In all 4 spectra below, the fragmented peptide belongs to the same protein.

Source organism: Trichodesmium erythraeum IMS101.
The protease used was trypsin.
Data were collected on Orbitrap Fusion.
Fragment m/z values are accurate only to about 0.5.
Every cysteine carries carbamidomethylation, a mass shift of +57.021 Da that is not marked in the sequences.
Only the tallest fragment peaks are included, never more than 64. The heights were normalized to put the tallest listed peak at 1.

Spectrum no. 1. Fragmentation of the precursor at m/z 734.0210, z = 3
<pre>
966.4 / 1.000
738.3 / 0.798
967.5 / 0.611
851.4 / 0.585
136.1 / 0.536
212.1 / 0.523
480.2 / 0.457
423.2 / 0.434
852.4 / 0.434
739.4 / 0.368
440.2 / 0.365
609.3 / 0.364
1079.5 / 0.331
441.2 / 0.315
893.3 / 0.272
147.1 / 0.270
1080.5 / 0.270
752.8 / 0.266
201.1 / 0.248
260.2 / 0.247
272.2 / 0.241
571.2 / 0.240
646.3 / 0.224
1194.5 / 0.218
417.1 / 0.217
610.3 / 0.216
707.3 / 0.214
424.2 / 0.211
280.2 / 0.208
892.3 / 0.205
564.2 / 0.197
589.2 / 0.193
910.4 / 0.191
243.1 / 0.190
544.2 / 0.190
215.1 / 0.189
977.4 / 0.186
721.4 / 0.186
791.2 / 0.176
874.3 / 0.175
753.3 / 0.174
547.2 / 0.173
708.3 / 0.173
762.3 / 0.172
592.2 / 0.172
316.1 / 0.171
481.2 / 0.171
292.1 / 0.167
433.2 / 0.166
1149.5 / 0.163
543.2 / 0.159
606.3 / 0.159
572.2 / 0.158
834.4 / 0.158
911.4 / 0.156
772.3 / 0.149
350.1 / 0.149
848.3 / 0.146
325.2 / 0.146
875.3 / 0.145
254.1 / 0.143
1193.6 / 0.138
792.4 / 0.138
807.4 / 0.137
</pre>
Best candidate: LGTMGEYGTPNIDIEEGYIK, probability 0.99
Matched peaks: 966.4 = y8; 738.3 = y6; 967.5 = y8+i; 851.4 = y7; 136.1 = imm. Y; 212.1 = y3^2; 480.2 = y4; 423.2 = y3; 739.4 = y6+i; 609.3 = y5; 1079.5 = y9; 147.1 = y1; 1080.5 = y9+i; 260.2 = y2; 272.2 = b3; 571.2 = b6-H2O; 646.3 = y11^2; 892.3 = b9-H2O; 589.2 = b6; 910.4 = b9; 243.1 = y2-NH3; 791.2 = b8-H2O; 592.2 = y5-NH3; 481.2 = y4+i; 834.4 = y7-NH3; 254.1 = b3-H2O; 1193.6 = y10

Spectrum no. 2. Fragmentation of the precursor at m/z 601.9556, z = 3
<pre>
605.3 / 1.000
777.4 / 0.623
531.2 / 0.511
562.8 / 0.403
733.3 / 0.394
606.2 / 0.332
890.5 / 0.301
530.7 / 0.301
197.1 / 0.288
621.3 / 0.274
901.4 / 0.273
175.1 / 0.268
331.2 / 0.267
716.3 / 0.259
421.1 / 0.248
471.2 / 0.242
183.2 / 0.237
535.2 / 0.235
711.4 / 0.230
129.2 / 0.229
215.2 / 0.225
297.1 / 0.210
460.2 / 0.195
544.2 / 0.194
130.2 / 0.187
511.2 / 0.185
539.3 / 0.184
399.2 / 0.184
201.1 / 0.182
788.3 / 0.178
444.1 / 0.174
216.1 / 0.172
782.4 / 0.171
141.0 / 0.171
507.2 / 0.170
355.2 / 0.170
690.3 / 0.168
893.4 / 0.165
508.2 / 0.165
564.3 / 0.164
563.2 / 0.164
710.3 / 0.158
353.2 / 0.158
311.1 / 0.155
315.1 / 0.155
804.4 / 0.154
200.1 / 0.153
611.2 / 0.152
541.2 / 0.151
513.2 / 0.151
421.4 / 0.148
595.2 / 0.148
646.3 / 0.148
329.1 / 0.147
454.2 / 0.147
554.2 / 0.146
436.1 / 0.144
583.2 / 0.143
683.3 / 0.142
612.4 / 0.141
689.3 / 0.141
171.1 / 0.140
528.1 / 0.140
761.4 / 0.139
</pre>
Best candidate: CMEIAIANPAQPGEFR, probability 0.99
Matched peaks: 605.3 = y5; 733.3 = y6; 606.2 = y5+i; 901.4 = y8; 175.1 = y1; 716.3 = y6-NH3; 421.1 = b3; 690.3 = a6; 804.4 = y7

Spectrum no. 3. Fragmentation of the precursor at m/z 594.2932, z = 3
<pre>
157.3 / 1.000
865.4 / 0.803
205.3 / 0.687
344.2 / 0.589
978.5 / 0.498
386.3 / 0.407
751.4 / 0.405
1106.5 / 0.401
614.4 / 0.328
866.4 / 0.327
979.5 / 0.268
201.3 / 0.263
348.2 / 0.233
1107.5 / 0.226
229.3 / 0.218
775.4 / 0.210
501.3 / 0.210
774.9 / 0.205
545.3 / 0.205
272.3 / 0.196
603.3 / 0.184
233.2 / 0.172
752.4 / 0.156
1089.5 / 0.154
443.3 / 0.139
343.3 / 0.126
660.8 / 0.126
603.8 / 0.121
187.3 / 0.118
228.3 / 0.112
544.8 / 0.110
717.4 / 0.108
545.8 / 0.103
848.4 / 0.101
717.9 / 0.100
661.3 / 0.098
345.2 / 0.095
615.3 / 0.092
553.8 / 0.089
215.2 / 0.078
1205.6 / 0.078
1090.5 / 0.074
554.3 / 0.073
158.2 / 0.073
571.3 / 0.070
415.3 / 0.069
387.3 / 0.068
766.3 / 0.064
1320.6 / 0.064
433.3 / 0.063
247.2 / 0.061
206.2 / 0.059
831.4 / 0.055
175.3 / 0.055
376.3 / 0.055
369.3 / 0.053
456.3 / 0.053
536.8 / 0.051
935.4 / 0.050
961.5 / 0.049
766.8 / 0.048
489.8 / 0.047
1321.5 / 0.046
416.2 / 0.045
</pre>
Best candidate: TMDLDVQINHLDNPR, probability 0.99
Matched peaks: 157.3 = y1-H2O; 865.4 = y7; 205.3 = a2; 978.5 = y8; 386.3 = y3; 751.4 = y6; 1106.5 = y9; 614.4 = y5; 866.4 = y7+i; 979.5 = y8+i; 348.2 = b3; 1107.5 = y9+i; 501.3 = y4; 774.9 = y13^2; 272.3 = y2; 603.3 = y10^2; 233.2 = b2; 752.4 = y6+i; 1089.5 = y9-NH3; 443.3 = b4-H2O; 660.8 = y11^2; 544.8 = y9-H2O^2; 717.4 = y12^2; 848.4 = y7-NH3; 615.3 = y5+i; 553.8 = y9^2; 215.2 = b2-H2O; 1205.6 = y10; 1090.5 = y9-NH3+i; 387.3 = y3+i; 1320.6 = y11; 175.3 = y1; 376.3 = y6^2; 369.3 = y3-NH3; 961.5 = y8-NH3; 489.8 = y8^2; 1321.5 = y11+i

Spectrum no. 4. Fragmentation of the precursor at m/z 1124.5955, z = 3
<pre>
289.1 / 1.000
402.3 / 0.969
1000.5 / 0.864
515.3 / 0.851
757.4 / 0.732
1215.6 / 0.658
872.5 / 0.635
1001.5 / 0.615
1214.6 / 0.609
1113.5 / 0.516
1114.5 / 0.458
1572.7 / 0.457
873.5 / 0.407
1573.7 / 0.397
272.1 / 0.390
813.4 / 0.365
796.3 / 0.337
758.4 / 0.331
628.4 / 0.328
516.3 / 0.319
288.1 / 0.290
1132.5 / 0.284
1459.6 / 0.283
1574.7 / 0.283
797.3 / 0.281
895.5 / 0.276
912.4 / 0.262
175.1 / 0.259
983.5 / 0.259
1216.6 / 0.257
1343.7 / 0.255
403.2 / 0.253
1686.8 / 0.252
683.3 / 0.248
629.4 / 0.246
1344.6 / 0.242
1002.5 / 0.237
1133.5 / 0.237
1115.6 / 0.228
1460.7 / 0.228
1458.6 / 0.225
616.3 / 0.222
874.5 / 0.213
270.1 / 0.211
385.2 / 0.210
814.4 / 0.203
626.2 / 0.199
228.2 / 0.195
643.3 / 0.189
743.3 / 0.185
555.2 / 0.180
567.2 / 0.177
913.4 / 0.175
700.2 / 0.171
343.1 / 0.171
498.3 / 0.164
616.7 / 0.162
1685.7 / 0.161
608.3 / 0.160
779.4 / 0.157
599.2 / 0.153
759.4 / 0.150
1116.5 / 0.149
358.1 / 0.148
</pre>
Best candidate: ATDLNQGIVYGVALTGLLNDETIQDELLINR, probability 0.99
Matched peaks: 289.1 = y2; 402.3 = y3; 1000.5 = y8; 515.3 = y4; 757.4 = y6; 872.5 = y7; 1001.5 = y8+i; 1214.6 = y10; 1113.5 = y9; 1114.5 = y9+i; 1572.7 = y13; 873.5 = y7+i; 1573.7 = y13+i; 272.1 = y2-NH3; 813.4 = b8; 796.3 = b8-NH3; 758.4 = y6+i; 628.4 = y5; 516.3 = y4+i; 288.1 = b3; 1132.5 = b11; 895.5 = b9-NH3; 912.4 = b9; 175.1 = y1; 983.5 = y8-NH3; 1343.7 = y11; 403.2 = y3+i; 1686.8 = b17; 683.3 = b7-NH3; 1344.6 = y11+i; 1133.5 = b11+i; 1458.6 = y12; 616.3 = b12^2; 270.1 = b3-H2O; 385.2 = y3-NH3; 814.4 = b8+i; 626.2 = b6-NH3; 643.3 = b6; 913.4 = b9+i; 700.2 = b7; 498.3 = y4-NH3 or b5-NH3; 1685.7 = y14; 608.3 = y10^2

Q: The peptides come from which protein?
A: UDP-sulfoquinovose synthase (Tery_0398, Q119G0).

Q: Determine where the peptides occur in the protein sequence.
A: LGTMGEYGTPNIDIEEGYIK (142-161), ATDLNQGIVYGVALTGLLNDETIQDELLINR (203-233), CMEIAIANPAQPGEFR (278-293), TMDLDVQINHLDNPR (317-331).

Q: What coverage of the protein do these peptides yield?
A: The peptides include 82 of the 418 residues of the protein (20%).